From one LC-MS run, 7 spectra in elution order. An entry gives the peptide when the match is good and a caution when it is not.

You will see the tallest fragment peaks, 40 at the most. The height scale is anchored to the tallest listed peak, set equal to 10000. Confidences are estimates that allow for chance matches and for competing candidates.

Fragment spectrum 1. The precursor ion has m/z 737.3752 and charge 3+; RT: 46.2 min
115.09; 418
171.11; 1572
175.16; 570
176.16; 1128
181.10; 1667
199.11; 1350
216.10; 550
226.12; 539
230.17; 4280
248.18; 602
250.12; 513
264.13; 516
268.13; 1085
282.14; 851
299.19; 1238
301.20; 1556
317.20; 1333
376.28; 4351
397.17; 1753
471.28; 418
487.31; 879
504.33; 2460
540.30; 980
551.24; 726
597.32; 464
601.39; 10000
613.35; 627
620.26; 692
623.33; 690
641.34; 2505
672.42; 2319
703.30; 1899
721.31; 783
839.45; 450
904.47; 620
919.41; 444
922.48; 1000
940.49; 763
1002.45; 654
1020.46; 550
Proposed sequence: [TMT6plex]-S[Phospho]PGSTPTTPTSSQAPQK[TMT6plex]
Estimated confidence: moderate, 80%
Alternatives: [TMT6plex]-SPGS[Phospho]TPTTPTSSQAPQK[TMT6plex] [very weak, 10%]; [TMT6plex]-SPGST[Phospho]PTTPTSSQAPQK[TMT6plex] [very weak, 10%]
Localization is not certain.
Protein match: Nuclear pore complex protein Nup214 (NUP214, P35658)
Annotation (best match): 171.11 internal-TP-CO | 181.10 internal-TP-H2O | 199.11 internal-TP | 216.10 internal-SQ | 226.12 internal-PQ | 230.17 whole tag | 301.20 y_3^2 | 376.28 y_1 | 397.17 b_1 | 487.31 y_2-NH3 | 504.33 y_2 | 540.30 b_4-H3PO4 | 551.24 b_3 | 601.39 y_3 | 620.26 b_4-H2O | 641.34 b_5-H3PO4 | 672.42 y_4 | 721.31 b_5-H2O | 839.45 b_7-H3PO4 | 919.41 b_7-H2O | 940.49 b_8-H3PO4 | 1020.46 b_8-H2O

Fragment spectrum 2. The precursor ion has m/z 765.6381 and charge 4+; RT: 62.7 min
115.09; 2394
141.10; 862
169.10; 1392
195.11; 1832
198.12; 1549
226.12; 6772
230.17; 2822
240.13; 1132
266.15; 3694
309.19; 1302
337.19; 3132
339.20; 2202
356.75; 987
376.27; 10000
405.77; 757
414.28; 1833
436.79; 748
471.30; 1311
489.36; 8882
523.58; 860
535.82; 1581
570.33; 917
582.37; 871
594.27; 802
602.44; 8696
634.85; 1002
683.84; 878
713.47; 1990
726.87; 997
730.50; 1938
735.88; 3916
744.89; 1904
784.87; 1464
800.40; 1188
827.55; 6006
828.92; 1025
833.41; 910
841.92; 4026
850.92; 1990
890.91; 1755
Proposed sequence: [TMT6plex]-K[TMT6plex]RES[Phospho]ES[Phospho]ESDETPPAAPQLIK[TMT6plex]
Estimated confidence: weak, 60%
Alternatives: [TMT6plex]-K[TMT6plex]RES[Phospho]ESESDET[Phospho]PPAAPQLIK[TMT6plex] [very weak, 25%]; [TMT6plex]-K[TMT6plex]RES[Phospho]ESES[Phospho]DETPPAAPQLIK[TMT6plex] [very weak, 10%]
Localization is not certain.
Protein match: H/ACA ribonucleoprotein complex subunit DKC1 (DKC1, O60832)
Annotation (best match): 141.10 internal-PA-CO | 169.10 internal-PA | 195.11 internal-PP | 198.12 internal-PQ-CO | 226.12 internal-PQ | 230.17 whole tag | 240.13 internal-PAA | 266.15 internal-PPA | 337.19 internal-PPAA | 339.20 internal-PQL | 376.27 y_1 | 405.77 y_5-NH3^2 | 414.28 y_5^2 | 436.79 b_3^2 | 471.30 b_4-H3PO4^2 | 489.36 y_2 | 535.82 b_5-H3PO4^2 | 582.37 y_9^2 | 602.44 y_3 | 683.84 b_7-H3PO4^2 | 713.47 y_4-NH3 | 730.50 y_4 | 784.87 b_9-H3PO4^2 | 827.55 y_5

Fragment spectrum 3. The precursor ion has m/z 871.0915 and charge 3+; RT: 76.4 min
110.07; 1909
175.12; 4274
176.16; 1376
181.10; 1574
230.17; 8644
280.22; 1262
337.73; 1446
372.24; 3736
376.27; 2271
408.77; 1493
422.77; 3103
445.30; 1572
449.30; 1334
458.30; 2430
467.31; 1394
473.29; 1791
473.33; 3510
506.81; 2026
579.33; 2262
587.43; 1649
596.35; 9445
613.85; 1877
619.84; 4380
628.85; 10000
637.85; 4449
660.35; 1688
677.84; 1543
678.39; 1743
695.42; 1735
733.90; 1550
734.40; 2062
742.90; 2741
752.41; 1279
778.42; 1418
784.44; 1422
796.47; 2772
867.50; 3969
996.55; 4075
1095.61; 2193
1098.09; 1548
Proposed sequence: [TMT6plex]-K[TMT6plex]SS[Phospho]TVSEDVEAT[Phospho]VPM[Oxidation]LQR
Estimated confidence: weak, 45%
Alternatives: [TMT6plex]-K[TMT6plex]SS[Phospho]TVS[Phospho]EDVEATVPM[Oxidation]LQR [very weak, 35%]
Localization is not certain.
Annotation (best match): 175.12 y_1 | 230.17 whole tag | 337.73 b_2^2 | 372.24 b_3-H3PO4^2 | 422.77 b_4-H3PO4^2 | 587.43 b_1 | 596.35 y_5-CH4SO | 637.85 b_8-H3PO4^2 | 660.35 y_5 | 677.84 b_8-H2O^2 | 695.42 y_6-CH4SO

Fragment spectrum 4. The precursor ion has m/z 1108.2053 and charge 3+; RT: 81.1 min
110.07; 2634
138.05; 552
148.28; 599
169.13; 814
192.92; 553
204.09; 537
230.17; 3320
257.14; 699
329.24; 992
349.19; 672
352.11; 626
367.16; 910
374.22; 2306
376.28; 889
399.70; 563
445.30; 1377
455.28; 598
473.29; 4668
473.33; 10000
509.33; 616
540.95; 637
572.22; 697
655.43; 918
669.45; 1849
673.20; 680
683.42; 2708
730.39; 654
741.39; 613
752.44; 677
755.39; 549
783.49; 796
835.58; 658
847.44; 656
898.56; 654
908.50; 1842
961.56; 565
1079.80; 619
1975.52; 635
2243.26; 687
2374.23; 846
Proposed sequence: [TMT6plex]-GSVPLS[Phospho]SS[Phospho]PPATHFPDETEITNPVPK[TMT6plex]
Estimated confidence: very weak, 20%
Alternatives: [TMT6plex]-GSVPLSSS[Phospho]PPATHFPDETEIT[Phospho]NPVPK[TMT6plex] [very weak, 15%]; [TMT6plex]-GSVPLSS[Phospho]S[Phospho]PPATHFPDETEITNPVPK[TMT6plex] [very weak, 10%]; [TMT6plex]-GSVPLSSS[Phospho]PPATHFPDET[Phospho]EITNPVPK[TMT6plex] [very weak, 10%]
Localization is not certain.
Annotation (best match): 110.07 immonium H | 230.17 whole tag | 374.22 b_2 | 376.28 y_1 | 445.30 a_3 | 455.28 b_3-H2O | 473.29 b_3 | 473.33 y_2 | 572.22 internal-PDETE | 655.43 a_5 | 669.45 y_4 | 683.42 b_5 | 752.44 b_6-H3PO4 | 783.49 y_5

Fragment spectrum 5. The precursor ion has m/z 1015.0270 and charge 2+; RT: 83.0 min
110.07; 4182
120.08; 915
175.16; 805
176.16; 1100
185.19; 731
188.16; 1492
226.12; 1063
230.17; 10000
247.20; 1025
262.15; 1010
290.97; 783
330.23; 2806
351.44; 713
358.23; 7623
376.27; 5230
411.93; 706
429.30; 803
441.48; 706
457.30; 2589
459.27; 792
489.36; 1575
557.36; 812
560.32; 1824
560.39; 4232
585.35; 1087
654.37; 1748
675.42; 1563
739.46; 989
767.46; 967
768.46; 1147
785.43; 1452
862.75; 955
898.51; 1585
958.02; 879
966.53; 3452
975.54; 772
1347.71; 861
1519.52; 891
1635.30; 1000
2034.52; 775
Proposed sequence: [TMT6plex]-QVQS[Phospho]LTC[Carbamidomethyl]EVDALK[TMT6plex]
Estimated confidence: strong, 90%
Alternatives: [TMT6plex]-QVQSLT[Phospho]C[Carbamidomethyl]EVDALK[TMT6plex] [very weak, 5%]
Localization is not certain.
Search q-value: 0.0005 | Protein match: Vimentin (VIM, P08670)
Annotation (best match): 230.17 whole tag | 330.23 a_1 | 358.23 b_1 | 376.27 y_1 | 429.30 a_2 | 457.30 b_2 | 489.36 y_2 | 557.36 a_3 | 560.39 y_3 | 585.35 b_3 | 654.37 b_4-H3PO4 | 675.42 y_4 | 767.46 b_5-H3PO4

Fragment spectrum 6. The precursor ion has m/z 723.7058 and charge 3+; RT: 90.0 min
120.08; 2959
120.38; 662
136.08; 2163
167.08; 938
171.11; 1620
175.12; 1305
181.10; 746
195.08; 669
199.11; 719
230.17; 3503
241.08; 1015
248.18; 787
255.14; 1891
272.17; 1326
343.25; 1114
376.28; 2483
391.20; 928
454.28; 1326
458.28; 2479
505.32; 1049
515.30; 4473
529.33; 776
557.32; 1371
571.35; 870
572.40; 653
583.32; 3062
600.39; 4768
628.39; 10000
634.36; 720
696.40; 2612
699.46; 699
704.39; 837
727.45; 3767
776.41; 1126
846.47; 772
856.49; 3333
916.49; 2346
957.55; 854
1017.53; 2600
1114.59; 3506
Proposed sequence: [TMT6plex]-LDGLVETPTGYIES[Phospho]LPR
Estimated confidence: very strong, 99%
Protein match: Nucleosome assembly protein 1-like 1 (NAP1L1, P55209)
Annotation: 136.08 immonium Y | 171.11 internal-GL | 175.12 y_1 | 181.10 internal-TP-H2O | 199.11 internal-TP | 230.17 whole tag | 255.14 y_2-NH3 | 272.17 y_2 | 343.25 b_1 | 454.28 y_4-H3PO4 | 458.28 b_2 | 515.30 b_3 | 583.32 y_5-H3PO4 | 600.39 a_4 | 628.39 b_4 | 696.40 y_6-H3PO4 | 699.46 a_5 | 727.45 b_5 | 856.49 b_6 | 916.49 y_8-H3PO4 | 957.55 b_7 | 1017.53 y_9-H3PO4 | 1114.59 y_10-H3PO4

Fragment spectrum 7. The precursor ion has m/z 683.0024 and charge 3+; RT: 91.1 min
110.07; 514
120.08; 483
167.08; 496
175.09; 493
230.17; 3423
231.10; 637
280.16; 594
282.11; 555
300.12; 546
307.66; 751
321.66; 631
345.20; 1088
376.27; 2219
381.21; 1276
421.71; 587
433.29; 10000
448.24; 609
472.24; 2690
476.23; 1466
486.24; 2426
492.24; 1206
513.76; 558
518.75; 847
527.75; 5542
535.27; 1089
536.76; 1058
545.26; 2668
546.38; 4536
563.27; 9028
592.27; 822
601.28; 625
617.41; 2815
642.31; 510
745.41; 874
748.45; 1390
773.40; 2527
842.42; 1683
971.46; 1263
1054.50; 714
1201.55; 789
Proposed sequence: [TMT6plex]-DMSPLS[Phospho]ETEMALGK[TMT6plex]
Estimated confidence: strong, 95%
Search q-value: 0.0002 | Protein match: Microtubule-associated protein 4 (MAP4, P27816)
Annotation: 230.17 whole tag | 231.10 internal-ET | 345.20 b_1 | 376.27 y_1 | 433.29 y_2 | 448.24 a_2 | 476.23 b_2 | 535.27 a_3 | 545.26 b_3-H2O | 546.38 y_3 | 563.27 b_3 | 617.41 y_4 | 642.31 b_4-H2O | 745.41 a_5 | 748.45 y_5 | 773.40 b_5 | 842.42 b_6-H3PO4 | 971.46 b_7-H3PO4 | 1201.55 b_9-H3PO4

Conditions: Organism(s): Homo sapiens. Conditions of this sample: material: biliary tract cancer cells; strain: KKU-213; time: 30 min; extract: Fe(III)-IMAC phosphopeptide enrichment. The proteins had been digested by trypsin. Spectra from Q Exactive.